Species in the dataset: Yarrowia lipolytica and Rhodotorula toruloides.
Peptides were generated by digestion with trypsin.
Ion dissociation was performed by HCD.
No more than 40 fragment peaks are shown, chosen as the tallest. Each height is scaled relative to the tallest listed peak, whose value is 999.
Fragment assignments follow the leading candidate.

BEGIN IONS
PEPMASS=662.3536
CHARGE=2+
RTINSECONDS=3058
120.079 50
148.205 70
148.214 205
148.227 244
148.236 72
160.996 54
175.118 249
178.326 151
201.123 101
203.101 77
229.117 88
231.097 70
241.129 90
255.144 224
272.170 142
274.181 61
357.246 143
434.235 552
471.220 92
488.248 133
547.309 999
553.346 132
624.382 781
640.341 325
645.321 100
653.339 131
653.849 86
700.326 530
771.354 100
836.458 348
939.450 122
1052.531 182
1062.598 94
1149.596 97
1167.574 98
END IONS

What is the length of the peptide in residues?
12 residues in total.

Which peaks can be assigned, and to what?
175.118	y1
272.170	y2
553.346	y5
624.382	y6
836.458	y8
547.309	y10 2+
231.097	b2
488.248	b4
700.326	b6
771.354	b7
939.450	b9
1052.531	b10
1149.596	b11
255.144	y2-NH3
471.220	b4-NH3
203.101	a2
653.339	parent-H2O 2+
653.849	parent-NH3 2+

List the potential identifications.
#1 TETRPDAPALPR 99%

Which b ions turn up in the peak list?
b2, b4, b6, b7, b9, b10 and b11.